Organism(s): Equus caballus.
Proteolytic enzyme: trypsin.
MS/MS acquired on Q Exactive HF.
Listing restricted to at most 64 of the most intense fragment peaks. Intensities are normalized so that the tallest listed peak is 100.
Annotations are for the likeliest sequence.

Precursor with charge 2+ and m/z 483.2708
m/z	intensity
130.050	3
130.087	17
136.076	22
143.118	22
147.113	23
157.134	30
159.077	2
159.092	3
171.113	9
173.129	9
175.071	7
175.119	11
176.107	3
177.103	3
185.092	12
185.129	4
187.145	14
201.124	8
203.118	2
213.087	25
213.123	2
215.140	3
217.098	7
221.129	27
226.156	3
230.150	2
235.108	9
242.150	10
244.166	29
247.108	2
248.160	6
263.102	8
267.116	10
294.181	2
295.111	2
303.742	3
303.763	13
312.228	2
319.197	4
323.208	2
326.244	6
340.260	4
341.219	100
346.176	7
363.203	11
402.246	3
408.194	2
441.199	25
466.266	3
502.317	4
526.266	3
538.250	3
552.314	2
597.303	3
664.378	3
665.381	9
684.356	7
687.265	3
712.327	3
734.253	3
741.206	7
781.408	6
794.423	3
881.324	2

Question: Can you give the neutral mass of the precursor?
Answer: 964.527 Da, i.e. (m/z − 1.00728) × 2.

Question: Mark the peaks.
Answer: y1 +K = 147.113 | y2 +P = 244.166 | y3 +P = 341.219 | y6 +DID = 684.356 | y7 +P = 781.408 | b2 +AL = 185.129 | y1-NH3 = 130.087 | y2-H2O = 226.156 | y3-H2O = 323.208 | a2 = 157.134 | internal PDID = 441.199 | internal PDIDP = 538.250

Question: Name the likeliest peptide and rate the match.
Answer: ALPDIDPPK (prob. 95%)

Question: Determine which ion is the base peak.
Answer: m/z 341.219 is identified as y3, representing the last 3 residues (PPK), charge 1+.